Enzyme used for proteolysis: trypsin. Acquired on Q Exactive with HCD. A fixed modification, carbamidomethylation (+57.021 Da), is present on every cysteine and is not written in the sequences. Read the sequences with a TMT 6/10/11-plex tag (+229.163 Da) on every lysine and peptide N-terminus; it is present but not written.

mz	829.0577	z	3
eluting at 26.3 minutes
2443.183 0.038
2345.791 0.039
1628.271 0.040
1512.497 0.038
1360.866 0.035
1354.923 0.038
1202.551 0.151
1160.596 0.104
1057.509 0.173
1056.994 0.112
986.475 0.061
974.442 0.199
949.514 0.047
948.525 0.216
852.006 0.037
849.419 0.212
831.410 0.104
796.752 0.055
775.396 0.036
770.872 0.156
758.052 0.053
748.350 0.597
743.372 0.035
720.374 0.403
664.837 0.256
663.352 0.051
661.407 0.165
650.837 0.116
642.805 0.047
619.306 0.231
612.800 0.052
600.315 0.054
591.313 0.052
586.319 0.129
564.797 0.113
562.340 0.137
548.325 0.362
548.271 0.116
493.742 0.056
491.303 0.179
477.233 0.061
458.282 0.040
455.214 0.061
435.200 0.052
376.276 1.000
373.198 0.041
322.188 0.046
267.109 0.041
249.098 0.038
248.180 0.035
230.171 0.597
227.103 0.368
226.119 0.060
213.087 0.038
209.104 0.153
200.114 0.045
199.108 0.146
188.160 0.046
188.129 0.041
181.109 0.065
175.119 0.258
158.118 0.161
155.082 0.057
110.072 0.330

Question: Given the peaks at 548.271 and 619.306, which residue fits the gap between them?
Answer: For a gap of 71.035, the match is alanine (A), with residue mass 71.037.

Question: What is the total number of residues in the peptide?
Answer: 19 residues long.

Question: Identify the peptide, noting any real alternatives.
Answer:
1. SCAAEPEVEPEAHEGDGDK - 99%

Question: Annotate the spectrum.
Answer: 376.28: y1 +K | 491.30: y2 +D | 548.33: y3 +G | 663.35: y4 +D | 720.37: y5 +G | 849.42: y6 +E | 986.48: y7 +H | 493.74: y7(2+) | 1057.51: y8 +A | 477.23: b2 +SC | 548.27: b3 +A | 619.31: b4 +A | 748.35: b5 +E | 974.44: b7 +PE | 1202.55: b9 +VE | 831.41: y6-18 | 591.31: a4 | 181.11: int. AH-28 | 199.11: int. EP-28 | 209.10: int. AH | 227.10: int. EP | 249.10: int. HE-18 | 267.11: int. HE | 435.20: int. PEAH | 455.21: int. EPEV | 110.07: immonium H | 230.17: tag ion

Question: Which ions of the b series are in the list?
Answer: b2, b3, b4, b5, b7 and b9.